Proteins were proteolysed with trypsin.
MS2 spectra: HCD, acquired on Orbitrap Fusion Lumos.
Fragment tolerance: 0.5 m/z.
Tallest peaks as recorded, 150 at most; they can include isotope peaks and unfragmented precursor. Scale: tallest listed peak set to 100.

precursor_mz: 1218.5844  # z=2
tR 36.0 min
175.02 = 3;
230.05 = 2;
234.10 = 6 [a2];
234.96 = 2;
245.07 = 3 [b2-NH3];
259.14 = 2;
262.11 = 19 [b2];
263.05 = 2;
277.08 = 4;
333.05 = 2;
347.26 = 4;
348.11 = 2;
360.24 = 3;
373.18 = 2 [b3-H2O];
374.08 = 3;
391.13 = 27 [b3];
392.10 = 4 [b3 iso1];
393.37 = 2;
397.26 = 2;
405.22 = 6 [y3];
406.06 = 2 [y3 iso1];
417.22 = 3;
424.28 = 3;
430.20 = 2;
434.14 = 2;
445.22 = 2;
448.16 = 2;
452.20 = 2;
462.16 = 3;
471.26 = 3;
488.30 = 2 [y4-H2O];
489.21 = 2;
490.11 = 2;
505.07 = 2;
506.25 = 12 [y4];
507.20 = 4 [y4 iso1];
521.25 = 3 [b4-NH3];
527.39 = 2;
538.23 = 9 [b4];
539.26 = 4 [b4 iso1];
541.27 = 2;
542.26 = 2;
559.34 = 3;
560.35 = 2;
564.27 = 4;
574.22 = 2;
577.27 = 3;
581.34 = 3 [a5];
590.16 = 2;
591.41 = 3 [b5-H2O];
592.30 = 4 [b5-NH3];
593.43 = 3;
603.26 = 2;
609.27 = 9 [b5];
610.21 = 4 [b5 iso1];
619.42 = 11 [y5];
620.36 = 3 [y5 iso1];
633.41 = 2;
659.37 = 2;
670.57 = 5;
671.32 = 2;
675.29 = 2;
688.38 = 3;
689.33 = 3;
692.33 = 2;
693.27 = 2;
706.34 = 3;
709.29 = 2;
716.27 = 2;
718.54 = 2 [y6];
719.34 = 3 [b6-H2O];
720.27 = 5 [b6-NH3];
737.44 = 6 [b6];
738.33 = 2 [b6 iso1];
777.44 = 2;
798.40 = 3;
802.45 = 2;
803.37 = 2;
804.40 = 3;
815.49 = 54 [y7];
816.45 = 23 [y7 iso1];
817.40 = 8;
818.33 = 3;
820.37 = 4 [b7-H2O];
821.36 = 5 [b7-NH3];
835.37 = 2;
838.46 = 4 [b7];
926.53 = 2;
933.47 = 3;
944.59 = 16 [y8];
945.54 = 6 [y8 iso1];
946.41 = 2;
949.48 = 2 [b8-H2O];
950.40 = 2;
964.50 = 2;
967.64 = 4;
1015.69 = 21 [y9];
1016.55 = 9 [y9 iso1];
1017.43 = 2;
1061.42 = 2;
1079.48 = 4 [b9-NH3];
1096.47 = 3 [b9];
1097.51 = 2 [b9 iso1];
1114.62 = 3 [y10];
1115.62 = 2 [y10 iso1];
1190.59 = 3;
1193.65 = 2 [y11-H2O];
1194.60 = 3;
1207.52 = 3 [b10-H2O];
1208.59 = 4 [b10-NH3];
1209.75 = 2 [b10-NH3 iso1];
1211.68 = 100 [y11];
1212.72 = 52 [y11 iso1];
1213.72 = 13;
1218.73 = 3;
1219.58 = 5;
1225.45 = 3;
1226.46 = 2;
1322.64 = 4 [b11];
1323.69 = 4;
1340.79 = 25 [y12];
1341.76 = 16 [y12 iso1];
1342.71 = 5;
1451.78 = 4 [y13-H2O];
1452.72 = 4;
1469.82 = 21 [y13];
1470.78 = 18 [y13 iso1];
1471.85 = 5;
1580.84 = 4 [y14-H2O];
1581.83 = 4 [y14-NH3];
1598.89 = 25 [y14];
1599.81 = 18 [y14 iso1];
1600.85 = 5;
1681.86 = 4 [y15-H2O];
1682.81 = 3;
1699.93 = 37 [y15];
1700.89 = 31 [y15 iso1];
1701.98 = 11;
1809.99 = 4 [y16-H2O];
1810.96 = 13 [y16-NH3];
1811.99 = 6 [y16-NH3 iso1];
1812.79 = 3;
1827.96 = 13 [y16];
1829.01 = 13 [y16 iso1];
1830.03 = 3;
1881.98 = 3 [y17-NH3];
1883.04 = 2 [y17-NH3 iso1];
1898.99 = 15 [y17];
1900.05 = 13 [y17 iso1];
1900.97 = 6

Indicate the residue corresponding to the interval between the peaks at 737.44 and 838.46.
For a gap of 101.02, the match is threonine (T), with residue mass 101.05.

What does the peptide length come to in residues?
21 residues long.

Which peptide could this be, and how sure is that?
NFEFAQTEEEPVAEPVLTTER 0.99

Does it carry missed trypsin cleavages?
None.

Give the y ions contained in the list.
y3, y4, y5, y6, y7, y8, y9, y10, y11, y12, y13, y14, y15, y16 and y17.

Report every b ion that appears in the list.
b2, b3, b4, b5, b6, b7, b9 and b11.

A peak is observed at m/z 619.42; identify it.
The peak at m/z 619.42 is assigned to y5, which represents the last 5 residues (LTTER), charge 1+.